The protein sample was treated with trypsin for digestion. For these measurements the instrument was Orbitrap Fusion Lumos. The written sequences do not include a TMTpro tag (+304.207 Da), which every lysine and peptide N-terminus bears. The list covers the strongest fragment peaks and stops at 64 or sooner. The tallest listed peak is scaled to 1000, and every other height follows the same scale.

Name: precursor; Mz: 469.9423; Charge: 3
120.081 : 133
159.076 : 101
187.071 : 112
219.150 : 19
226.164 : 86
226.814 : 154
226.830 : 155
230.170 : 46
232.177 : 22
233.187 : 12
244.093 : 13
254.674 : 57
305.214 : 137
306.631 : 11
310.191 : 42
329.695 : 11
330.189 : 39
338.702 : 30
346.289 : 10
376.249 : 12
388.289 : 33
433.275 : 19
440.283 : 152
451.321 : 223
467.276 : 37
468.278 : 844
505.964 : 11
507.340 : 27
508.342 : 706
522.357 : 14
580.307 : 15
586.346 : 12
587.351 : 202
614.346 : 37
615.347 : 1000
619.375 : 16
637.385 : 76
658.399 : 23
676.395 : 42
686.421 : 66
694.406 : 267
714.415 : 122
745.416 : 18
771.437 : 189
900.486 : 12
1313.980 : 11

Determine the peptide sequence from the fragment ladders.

Given a precursor m/z of 469.9423 and a charge of 3+, the neutral mass equals 1406.805 Da.

From the C-terminus, the y series, with water plus one proton (19.018) as its origin:
y1 451.321: +432.303 = K(+304.21)
y2 508.342: +57.021 = G
y3 637.385: +129.043 = E
y4 694.406: +57.021 = G
The last y ion falls 713.41 short of MH+, which corresponds to a gap (residues unknown)

The b ladder begins at 1.007 (a proton) and is read from the N-terminus:
b1 468.278: +467.271 = Y with the terminal +304.21
b2 615.347: +147.069 = F
b3 714.415: +99.068 = V
b4 771.437: +57.022 = G
b5 900.486: +129.049 = E
Remainder from the last b ion to MH+ minus water: 489.32 = a gap consistent with G + K(+304.21)

The sequence assigned to this spectrum is YFVGEGK, and its computed mass is 1406.805 Da.

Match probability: 99%
Matched peaks:
immonium F: 120.081
int(GE-CO): 159.076
int(GE): 187.071
y1++: 226.164
int(GEG): 244.093
y2++: 254.674
whole tag: 305.214
y3-H2O++: 310.191
y4-H2O++: 338.702
a1: 440.283
y1: 451.321
b1: 468.278
y2: 508.342
a2: 587.351
b2: 615.347
y3-H2O: 619.375
y3: 637.385
y4-H2O: 676.395
a3: 686.421
y4: 694.406
b3: 714.415
b4: 771.437
b5: 900.486